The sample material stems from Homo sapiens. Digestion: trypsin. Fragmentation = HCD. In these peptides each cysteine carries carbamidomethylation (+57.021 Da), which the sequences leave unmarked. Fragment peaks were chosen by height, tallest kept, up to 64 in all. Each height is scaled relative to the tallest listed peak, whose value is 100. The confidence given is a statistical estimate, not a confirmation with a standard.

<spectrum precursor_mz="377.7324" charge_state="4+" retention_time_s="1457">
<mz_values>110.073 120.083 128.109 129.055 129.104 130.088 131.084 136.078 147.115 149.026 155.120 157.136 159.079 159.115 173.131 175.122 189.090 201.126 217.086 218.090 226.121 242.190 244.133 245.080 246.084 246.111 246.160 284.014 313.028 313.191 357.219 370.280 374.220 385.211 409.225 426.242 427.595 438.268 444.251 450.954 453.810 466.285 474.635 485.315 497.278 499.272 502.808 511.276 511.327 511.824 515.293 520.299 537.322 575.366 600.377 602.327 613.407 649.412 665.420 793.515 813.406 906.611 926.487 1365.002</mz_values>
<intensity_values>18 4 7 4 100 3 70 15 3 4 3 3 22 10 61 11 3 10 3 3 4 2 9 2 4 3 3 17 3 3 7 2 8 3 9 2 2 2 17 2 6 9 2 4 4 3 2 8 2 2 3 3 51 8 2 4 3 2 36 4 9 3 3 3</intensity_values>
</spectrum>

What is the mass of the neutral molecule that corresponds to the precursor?
(m/z − 1.00728) × 4 = 1506.900 Da.

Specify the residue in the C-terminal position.
Lysine, K.

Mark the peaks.
147.115 -> y1 +K | 466.285 -> y3 +YR | 537.322 -> y4 +A | 665.420 -> y5 +K | 793.515 -> y6 +K | 906.611 -> y7 +I | 575.366 -> y9++ +KD | 159.079 -> b2 +SA | 246.111 -> b3 +S | 602.327 -> b6 +IKD | 129.104 -> y1-H2O | 130.088 -> y1-NH3 | 520.299 -> y4-NH3 | 502.808 -> y8-NH3++ | 131.084 -> a2 | 357.219 -> internal IKD | 444.251 -> internal SIKD | 485.315 -> internal KDIK | 136.078 -> imm. Y

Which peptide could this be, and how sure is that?
SASIKDIKKAYRK
Assignment confidence: secure